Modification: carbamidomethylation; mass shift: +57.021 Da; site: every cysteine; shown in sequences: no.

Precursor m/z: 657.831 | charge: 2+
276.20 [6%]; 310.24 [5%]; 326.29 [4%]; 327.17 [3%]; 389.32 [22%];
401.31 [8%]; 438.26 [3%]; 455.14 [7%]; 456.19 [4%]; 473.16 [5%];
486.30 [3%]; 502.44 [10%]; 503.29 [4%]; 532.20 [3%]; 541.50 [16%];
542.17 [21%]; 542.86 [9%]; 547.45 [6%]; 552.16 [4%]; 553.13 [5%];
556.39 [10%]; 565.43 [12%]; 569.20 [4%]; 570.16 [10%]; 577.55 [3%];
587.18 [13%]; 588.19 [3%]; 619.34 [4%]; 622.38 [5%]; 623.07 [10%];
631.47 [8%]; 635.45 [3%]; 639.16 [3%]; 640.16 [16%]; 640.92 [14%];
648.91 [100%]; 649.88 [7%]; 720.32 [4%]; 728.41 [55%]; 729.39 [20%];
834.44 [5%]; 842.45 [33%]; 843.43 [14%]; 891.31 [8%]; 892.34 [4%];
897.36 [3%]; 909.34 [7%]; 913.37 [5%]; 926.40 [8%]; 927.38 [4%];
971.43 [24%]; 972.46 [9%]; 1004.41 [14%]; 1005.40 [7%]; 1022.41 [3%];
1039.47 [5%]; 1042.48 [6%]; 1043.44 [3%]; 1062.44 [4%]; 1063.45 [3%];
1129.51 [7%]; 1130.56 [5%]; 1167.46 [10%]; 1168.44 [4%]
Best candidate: ANSAENPEILTR [very likely, 90%]
Mods: none; Chemical formula: C54H91N17O21; Calculated mass: 1313.6575 Da; Intensity explained: 66%; Cleavages seen: 10 of 11
Labelled peaks: 276.20 -> y2+, 389.32 -> y3+, 502.44 -> y4+, 631.47 -> y5+, 728.41 -> y6+, 842.45 -> y7+, 971.43 -> y8+, 486.30 -> y8++, 1042.48 -> y9+, 1129.51 -> y10+, 565.43 -> y10++, 622.38 -> y11++, 473.16 -> b5+, 587.18 -> b6+, 926.40 -> b9+, 1039.47 -> b10+, 556.39 -> y10-H2O++, 455.14 -> b5-H2O+, 569.20 -> b6-H2O+, 570.16 -> b6-NH3+, 909.34 -> b9-NH3+, 1022.41 -> b10-NH3+, 648.91 -> p-H2O++, 503.29 -> y4+ M+1, 588.19 -> b6+ M+1, 729.39 -> y6+ M+1, 843.43 -> y7+ M+1, 927.38 -> b9+ M+1, 972.46 -> y8+ M+1, 1043.44 -> y9+ M+1, 1130.56 -> y10+ M+1

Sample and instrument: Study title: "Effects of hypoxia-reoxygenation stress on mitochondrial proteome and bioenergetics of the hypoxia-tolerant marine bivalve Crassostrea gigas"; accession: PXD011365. Source species: Magallana gigas. Recorded for this sample: material: gill mitochondria; extract: phosphoprotein-enriched mitochondrial proteins. The protein sample was treated with trypsin for digestion. Fragmentation | CID. Expect fragment mass errors of up to 0.5 m/z.